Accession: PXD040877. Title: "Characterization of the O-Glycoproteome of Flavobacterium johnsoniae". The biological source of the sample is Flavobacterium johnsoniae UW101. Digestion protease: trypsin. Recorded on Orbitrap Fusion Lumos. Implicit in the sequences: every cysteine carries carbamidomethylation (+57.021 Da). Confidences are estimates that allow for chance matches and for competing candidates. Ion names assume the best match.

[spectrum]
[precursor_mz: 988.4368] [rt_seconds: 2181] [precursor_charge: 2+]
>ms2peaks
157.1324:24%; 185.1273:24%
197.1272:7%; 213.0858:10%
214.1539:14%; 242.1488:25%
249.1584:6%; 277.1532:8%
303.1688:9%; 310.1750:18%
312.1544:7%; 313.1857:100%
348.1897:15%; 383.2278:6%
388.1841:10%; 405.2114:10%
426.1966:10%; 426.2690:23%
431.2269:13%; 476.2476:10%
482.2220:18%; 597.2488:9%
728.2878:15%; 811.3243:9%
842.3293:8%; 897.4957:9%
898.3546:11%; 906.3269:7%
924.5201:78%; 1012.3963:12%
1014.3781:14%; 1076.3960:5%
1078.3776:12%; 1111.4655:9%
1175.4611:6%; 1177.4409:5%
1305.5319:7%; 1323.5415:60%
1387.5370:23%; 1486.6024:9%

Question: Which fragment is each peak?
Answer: 310.18 y2 +YK; 482.22 y4 +GD; 597.25 y5 +D; 728.29 y6 +M; 1076.40 y9 +NSM(+15.99); 1175.46 y10 +V; 1387.54 y12 +PD; 185.13 b2 +AL; 313.19 b3 +Q; 426.27 b4 +L; 811.32 y7-CH4SO; 898.35 y8-CH4SO; 1012.40 y9-CH4SO; 1111.47 y10-CH4SO; 1323.54 y12-CH4SO; 1486.60 y13-CH4SO; 157.13 a2; 312.15 internal-PDV; 405.21 internal-QLY; 426.20 internal-PDVN

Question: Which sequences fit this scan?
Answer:
* ALQLYPDVNSM(+15.99)MDGDYK: 95%

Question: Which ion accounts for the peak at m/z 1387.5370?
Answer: m/z 1387.5370 represents y12, namely the last 12 residues (PDVNSMMDGDYK), charge 1+.

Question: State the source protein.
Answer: Dihydrolipoyllysine-residue succinyltransferase component of 2-oxoglutarate dehydrogenase complex (Fjoh_1255, A5FKI1), residues 247 to 263.

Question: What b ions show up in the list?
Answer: b2, b3 and b4.

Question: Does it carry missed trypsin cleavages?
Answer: It has none.